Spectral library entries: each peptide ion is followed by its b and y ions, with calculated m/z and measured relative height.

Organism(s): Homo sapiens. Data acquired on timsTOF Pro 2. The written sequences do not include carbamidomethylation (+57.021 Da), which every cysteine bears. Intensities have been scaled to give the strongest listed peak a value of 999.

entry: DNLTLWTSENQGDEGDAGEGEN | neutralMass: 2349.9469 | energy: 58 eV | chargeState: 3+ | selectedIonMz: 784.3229
        m/z  norm. int.         Ion
===================================
    230.077         999          b2
    262.103         450          y2
    319.125         196          y3
    343.161         405          b3
    444.209         659          b4
    505.189         287          y5
    557.293         516          b5
    576.226         294          y6
    743.372         346          b6
    748.274         327          y8
    844.420         294          b7
   1049.365         411         y11
   1060.495         183          b9
   1177.424         340         y12

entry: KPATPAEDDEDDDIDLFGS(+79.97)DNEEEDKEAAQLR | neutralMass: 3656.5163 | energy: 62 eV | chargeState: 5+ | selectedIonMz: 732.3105
        m/z  norm. int.         Ion
===================================
    226.155         372          b2
    288.203         412          y2
    297.192         226          b3
    398.240         473          b4
    405.703         222        b8^2
    416.262         546          y3
    463.217         364        b9^2
    487.299         514          y4
    495.293         279          b5
    530.275         218        y9^2
    558.336         708          y5
    566.330         239          b6
    585.251         360       b11^2
    594.796         117       y10^2
    659.318         356       y11^2
    687.378         999          y6
    695.372         186          b7
    700.278         210       b13^2
    716.339         344       y12^2
    756.820         380       b14^2
    773.853         210       y13^2
    810.399          93          b8
    815.473         190          y7
    857.352         226       y14^2
    925.426         186          b9
    930.500         538          y8
    944.410         206       b17^2
   1054.469         279         b10
   1059.543         230          y9
   1169.496         295         b11
   1188.585         186         y10
   1284.523         243         b12
   1317.628          85         y11
   1364.519         202       b24^2
   1399.550         186         b13
   1431.671         129         y12

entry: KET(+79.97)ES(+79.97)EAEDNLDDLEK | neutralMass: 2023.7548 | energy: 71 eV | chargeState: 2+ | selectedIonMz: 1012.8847
        m/z  norm. int.         Ion
===================================
    258.145         999          b2
    276.155         855          y2
    389.239         608          y3
    439.159         556          b3
    504.266         494          y4
    568.201         515          b4
    619.293         690          y5
    732.377         566          y6
    846.420         433          y7
    864.242          93          b6
    935.279         422          b7
    961.447         844          y8
   1064.322         319          b8
   1090.490         402          y9
   1161.527          93         y10
   1179.349         474          b9
   1290.570         494         y11
   1293.392         103         b10
   1406.476         433         b11
   1457.568         268         y12
   1521.503         227         b12
   1636.530         196         b13
   1749.614         474         b14
   1767.625          93         y14
   1878.657         412         b15